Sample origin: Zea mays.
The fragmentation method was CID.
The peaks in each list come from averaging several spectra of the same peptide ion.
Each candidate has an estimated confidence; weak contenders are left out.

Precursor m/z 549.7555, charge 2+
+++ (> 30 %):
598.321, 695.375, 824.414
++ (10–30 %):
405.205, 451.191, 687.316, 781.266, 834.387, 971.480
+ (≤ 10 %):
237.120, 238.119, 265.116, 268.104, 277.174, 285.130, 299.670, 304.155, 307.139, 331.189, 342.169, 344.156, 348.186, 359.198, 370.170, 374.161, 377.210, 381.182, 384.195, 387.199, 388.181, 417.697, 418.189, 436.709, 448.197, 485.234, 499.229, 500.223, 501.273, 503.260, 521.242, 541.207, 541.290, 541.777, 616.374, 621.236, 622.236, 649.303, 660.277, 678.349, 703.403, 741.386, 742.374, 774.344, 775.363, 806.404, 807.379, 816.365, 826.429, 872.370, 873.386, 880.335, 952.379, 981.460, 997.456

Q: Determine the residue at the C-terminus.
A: Lysine, symbol K.

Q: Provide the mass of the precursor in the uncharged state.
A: 1097.496 Da, from (m/z − 1.00728) × 2.

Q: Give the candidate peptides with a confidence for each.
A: TYFHVSGC(+57.02)K (confidence 99%)

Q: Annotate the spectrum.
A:
mz,ion
307.14,y2+
451.19,y4+
687.32,y6+
344.16,y6++
834.39,y7+
417.70,y7++
997.46,y8+
499.23,y8++
265.12,b2+
952.38,b8+
816.37,y7-H2O+
774.34,b7-H2O+
237.12,a2+
384.20,a3+
381.18,internal HVSG
448.20,internal YFH

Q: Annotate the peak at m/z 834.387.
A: The peak at m/z 834.387 belongs to y7+, i.e. the last 7 residues (FHVSGCK), charge 1+.

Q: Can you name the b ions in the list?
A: b2 and b8.

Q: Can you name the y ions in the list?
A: y2, y4, y6, y7 and y8.